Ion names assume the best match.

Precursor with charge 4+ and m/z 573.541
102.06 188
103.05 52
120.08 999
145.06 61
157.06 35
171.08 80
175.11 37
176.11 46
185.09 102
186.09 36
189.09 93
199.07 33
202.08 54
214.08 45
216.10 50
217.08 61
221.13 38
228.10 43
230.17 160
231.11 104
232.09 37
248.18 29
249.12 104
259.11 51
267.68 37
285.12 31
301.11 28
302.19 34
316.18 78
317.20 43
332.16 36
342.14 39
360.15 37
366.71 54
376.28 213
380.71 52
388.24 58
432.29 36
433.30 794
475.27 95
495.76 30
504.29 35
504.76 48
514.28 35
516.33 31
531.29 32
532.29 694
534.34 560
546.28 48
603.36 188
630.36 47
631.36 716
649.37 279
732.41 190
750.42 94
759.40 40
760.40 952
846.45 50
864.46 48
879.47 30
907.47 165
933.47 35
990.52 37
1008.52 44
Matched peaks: 102.06 [imm. E] | 120.08 [imm. F] | 145.06 [internal-SG] | 171.08 [internal-TS-H2O] | 189.09 [internal-TS] | 199.07 [internal-TD-H2O] | 202.08 [internal-SN] | 214.08 [internal-SGS-H2O] | 216.10 [internal-NT] | 217.08 [internal-TD] | 221.13 [internal-FT-CO] | 230.17 [intact tag] | 231.11 [internal-FT-H2O] | 232.09 [internal-SGS] | 249.12 [internal-FT] | 267.68 [y3++] | 316.18 [y4-H2O++] | 317.20 [b1+] | 366.71 [y5-H2O++] | 376.28 [y1+] | 388.24 [b2+] | 433.30 [y2+] | 475.27 [b3+] | 504.29 [a4+] | 514.28 [b4-H2O+] | 516.33 [y3-H2O+] | 532.29 [b4+] | 534.34 [y3+] | 603.36 [a5+] | 631.36 [b5+] | 649.37 [y4+] | 732.41 [y5-H2O+] | 750.42 [y5+] | 760.40 [b6+] | 846.45 [y6-H2O+] | 864.46 [y6+] | 879.47 [a7+] | 907.47 [b7+] | 990.52 [b8-H2O+] | 1008.52 [b8+]
Best match: [TMT6plex]-SASGVEFTTSGSSNTDTGK[TMT6plex] (prob. 99%)
PTMs: a TMT 6/10/11-plex tag on the N-terminus and a TMT 6/10/11-plex tag on K19; Molecular formula: C89[13C]8H157N23[15N]2O38; Bonds covered: 14 of 18; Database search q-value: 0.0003; Stretches of unproven order: T9-S13

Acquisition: In terms of species, the sample is from Gallus gallus. Recorded for this sample: strain: specific-pathogen-free chicken; material: bursa of Fabricius; fraction: 8. The digest was prepared with trypsin. Fragment spectra were generated by HCD and measured on Q Exactive Plus.